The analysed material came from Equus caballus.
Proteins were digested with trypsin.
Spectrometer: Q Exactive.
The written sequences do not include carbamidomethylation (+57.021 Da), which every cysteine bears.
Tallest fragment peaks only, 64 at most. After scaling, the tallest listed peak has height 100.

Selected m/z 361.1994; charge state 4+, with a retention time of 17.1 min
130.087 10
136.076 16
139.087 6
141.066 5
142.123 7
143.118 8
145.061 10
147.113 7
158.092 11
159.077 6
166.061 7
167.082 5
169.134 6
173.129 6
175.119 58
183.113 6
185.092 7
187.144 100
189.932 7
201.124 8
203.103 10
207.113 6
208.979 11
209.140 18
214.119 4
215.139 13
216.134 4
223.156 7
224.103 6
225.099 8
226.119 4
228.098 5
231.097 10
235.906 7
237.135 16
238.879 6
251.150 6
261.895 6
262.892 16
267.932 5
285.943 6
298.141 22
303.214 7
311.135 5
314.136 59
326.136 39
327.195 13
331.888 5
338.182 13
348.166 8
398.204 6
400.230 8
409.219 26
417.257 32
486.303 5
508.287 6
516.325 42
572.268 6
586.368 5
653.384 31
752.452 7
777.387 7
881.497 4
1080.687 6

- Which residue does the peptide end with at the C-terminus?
  Arginine, symbol R.

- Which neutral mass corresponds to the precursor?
  The neutral mass is 1440.768 Da, from (m/z − 1.00728) × 4.

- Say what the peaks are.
  y1 +R 175.119; y2 +K 303.214; y3 +N 417.257; y4 +V 516.325; y5 +H 653.384; y5^2+ 327.195; y6 +V 752.452; y7 +E 881.497; b2 +TL 215.139; y1-17 158.092; y3-17 400.230; a2 187.144

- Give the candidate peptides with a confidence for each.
  TLSGTTEVHVNKR 99%
Apparently also in the isolation window: SSKGPDVAYR, 3+, precursor 360.52. Ions: y2 338.182; y3 409.219; y4 508.287; b6 572.268; y7 777.387